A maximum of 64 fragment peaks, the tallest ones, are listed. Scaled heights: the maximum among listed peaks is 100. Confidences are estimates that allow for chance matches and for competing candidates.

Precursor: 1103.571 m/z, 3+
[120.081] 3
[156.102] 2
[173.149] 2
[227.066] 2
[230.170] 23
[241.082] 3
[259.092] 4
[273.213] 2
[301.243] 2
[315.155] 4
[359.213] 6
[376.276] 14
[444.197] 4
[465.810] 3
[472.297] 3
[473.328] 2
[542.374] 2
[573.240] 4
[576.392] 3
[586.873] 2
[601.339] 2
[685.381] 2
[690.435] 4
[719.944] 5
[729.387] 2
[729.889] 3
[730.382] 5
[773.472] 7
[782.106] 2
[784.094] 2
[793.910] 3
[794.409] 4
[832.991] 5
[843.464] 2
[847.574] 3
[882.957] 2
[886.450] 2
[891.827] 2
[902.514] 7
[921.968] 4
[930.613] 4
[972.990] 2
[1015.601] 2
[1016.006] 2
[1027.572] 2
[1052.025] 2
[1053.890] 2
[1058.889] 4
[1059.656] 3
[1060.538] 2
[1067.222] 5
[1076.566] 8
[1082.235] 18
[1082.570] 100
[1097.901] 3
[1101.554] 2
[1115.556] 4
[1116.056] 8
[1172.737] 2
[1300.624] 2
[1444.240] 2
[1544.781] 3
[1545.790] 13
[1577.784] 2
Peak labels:
- 376.276: y1 +K(+229.16)
- 576.392: y2 +K(+72.02)
- 690.435: y3 +N
- 359.213: b1 +(+229.16)-E
- 472.297: b2 +L
- 601.339: b3 +E
- 730.382: b4 +E
- 843.464: b5 +I
- 729.387: b10++
- 793.910: b11++ +E
- 886.450: b14++ +AGG
- 921.968: b15++ +A
- 1016.006: b17++ +TS
- 1115.556: b19++ +AQ
- 773.472: y4-CH4SO
- 902.514: y5-CH4SO
- 1015.601: y6-CH4SO
- 1082.235: parent-CH4SO+++
- 1097.901: parent-NH3+++
- 230.170: intact tag
- 729.889: b10++ iso1
- 794.409: b11++ iso1
- 1116.056: b19++ iso1
Assignment: (+229.16)-ELEEISERLEEAGGATSAQIEM(+15.99)NK(+72.02)K(+229.16) (prob. 0.75) or something else (prob. 0.25)

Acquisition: The biological material was derived from Mus musculus. Experimental condition: strain: C57BL/6J; material: quadriceps muscle; extract: TiO2 phosphopeptide enrichment (acetyl-lysine flow-through); sex: male; mixed groups: young, aged, aged + Corylin, pooled reference. Digestion was done with trypsin. Mass spectrometer: Orbitrap Fusion Lumos.